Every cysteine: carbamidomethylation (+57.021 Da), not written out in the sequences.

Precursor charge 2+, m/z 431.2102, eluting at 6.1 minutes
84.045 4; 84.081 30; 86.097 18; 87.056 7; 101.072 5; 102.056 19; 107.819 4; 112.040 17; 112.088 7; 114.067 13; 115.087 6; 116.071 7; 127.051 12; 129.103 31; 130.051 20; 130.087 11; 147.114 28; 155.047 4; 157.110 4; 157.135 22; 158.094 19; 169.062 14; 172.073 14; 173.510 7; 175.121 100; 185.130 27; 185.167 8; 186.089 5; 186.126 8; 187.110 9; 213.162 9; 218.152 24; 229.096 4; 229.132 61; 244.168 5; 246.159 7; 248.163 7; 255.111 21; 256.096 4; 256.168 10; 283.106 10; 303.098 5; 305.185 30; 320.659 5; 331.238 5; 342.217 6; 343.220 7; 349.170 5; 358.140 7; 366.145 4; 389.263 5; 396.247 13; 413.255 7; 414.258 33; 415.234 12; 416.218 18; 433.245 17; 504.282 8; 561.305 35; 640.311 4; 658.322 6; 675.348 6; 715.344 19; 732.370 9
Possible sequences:
* (ac)-SGNGAQGTK [0.99]
Elemental formula: C33H56N12O15
Monoisotopic mass: 860.3988 Da
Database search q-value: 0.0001
Source protein: Large ribosomal subunit protein uL14A (RPL23A, P0CX41)
Organism: Saccharomyces cerevisiae
Precursor neutral mass: 860.406 Da
Residues whose order the peaks leave open: none
Peak labels: 84.045 is Imm-Q-NH3; 84.081 is Imm-K-NH3; 87.056 is Imm-N; 101.072 is Imm-Q; 102.056 is a1; 129.103 is y1-H2O; 130.051 is b1; 130.087 is y1-NH3; 147.114 is y1; 169.062 is b2-H2O; 229.096 is int GNG; 248.163 is y2; 283.106 is b3-H2O; 305.185 is y3; 358.140 is b4; 415.234 is y4-H2O; 416.218 is y4-NH3; 433.245 is y4; 504.282 is y5; 561.305 is y6; 658.322 is y7-NH3; 675.348 is y7; 715.344 is y8-NH3; 732.370 is y8

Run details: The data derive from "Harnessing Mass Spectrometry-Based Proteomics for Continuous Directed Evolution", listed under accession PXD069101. The material is from Saccharomyces cerevisiae. Sample details: method: nano C18 LC, Orbitrap Fusion DDA, label-free. Protease used: trypsin. The technique used to fragment the peptides was HCD.